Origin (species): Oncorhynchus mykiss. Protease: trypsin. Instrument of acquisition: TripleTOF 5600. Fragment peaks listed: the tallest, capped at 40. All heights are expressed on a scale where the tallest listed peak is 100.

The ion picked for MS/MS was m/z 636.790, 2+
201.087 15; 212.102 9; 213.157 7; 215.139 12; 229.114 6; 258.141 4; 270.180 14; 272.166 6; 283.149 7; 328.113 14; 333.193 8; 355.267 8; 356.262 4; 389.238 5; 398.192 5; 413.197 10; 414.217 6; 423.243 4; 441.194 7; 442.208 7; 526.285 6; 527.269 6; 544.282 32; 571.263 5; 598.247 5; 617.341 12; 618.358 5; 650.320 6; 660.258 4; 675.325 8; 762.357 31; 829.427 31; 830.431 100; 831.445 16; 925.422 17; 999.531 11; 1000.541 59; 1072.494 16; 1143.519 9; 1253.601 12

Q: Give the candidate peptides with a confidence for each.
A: AEFYSMPNWK - 99%

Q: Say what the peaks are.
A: 333.193 -> y2 | 544.282 -> y4 | 675.325 -> y5 | 762.357 -> y6 | 925.422 -> y7 | 1072.494 -> y8 | 201.087 -> b2 | 598.247 -> b5 | 527.269 -> y4-17

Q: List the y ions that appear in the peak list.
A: y2, y4, y5, y6, y7 and y8.

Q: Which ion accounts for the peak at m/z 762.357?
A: m/z 762.357 is due to y6, that is, the last 6 residues (SMPNWK), charge 1+.

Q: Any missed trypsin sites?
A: None.

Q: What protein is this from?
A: Villin-1 (A0A8C7QA15), residues 826 to 835; number of other genes with the same peptide: 10.